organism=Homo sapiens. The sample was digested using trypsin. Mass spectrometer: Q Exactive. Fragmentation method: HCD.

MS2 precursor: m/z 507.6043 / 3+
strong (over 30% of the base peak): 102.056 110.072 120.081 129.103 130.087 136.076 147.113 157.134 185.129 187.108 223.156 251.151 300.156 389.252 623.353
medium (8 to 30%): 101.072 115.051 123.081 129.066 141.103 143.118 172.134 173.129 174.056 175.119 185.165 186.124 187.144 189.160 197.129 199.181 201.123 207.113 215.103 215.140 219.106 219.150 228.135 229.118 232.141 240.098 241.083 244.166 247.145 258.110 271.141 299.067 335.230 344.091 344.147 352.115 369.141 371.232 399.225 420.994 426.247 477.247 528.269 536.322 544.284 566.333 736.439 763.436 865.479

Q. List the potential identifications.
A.
* LADVEQELSFK(gg)K	99%

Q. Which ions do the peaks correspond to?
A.
ion	m/z
immonium Q	101.072
immonium E	102.056
immonium F	120.081
y1-H2O	129.103
y1-NH3	130.087
y1	147.113
a2	157.134
b2	185.129
b3	300.156
int(DVE)	344.147
a4	371.232
y2	389.252
b4	399.225
int(SFK(gg))	477.247
b5	528.269
y3	536.322
y4	623.353
y5	736.439
y6	865.479